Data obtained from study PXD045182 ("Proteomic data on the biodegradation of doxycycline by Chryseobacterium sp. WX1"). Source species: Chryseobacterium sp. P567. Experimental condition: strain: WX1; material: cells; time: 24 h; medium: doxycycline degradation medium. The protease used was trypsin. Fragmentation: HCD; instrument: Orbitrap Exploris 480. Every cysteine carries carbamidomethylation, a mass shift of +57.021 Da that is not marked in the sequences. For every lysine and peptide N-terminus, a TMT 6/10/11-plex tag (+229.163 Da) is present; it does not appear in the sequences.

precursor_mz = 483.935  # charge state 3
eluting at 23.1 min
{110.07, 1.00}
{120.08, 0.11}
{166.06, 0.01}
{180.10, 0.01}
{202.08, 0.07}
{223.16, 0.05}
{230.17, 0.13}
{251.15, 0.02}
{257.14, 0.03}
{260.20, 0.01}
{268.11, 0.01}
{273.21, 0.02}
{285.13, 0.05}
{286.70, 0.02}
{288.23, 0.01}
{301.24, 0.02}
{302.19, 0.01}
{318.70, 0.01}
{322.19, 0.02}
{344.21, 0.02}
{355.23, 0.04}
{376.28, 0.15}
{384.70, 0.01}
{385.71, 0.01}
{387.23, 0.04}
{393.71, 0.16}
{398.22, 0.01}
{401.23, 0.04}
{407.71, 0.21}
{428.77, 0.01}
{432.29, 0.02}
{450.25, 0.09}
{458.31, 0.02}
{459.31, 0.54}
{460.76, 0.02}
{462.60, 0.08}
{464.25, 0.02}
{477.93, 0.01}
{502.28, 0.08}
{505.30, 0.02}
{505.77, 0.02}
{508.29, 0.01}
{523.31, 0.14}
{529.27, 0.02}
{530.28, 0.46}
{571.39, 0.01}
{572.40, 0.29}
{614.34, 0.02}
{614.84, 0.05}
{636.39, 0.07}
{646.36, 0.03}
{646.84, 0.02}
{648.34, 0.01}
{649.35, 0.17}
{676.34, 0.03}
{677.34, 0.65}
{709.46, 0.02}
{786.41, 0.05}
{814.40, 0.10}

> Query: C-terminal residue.
Lysine, i.e. K.

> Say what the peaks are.
110.07: H immonium, 120.08: F immonium, 223.16: int(HI-CO), 230.17: tag ion, 251.15: int(HI), 257.14: int(FH-CO), 285.13: int(FH), 286.70: y3-CH4SO 2+, 318.70: y3 2+, 344.21: b1, 355.23: y4-CH4SO 2+, 376.28: y1, 387.23: y4 2+, 398.22: int(FHI), 401.23: b2, 407.71: b5 2+, 428.77: y5-CH4SO 2+, 459.31: y2-CH4SO, 460.76: y5 2+, 462.60: p-CH4SO 3+, 464.25: b6 2+, 477.93: p-H2O 3+, 502.28: a3, 505.30: y2-H2O, 523.31: y2, 530.28: b3, 572.40: y3-CH4SO, 636.39: y3, 649.35: a4, 677.34: b4, 709.46: y4-CH4SO, 786.41: a5, 814.40: b5

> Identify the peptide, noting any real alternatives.
NGEFHIM(+15.99)K
Estimated confidence: very high, 99%

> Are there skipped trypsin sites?
None were missed.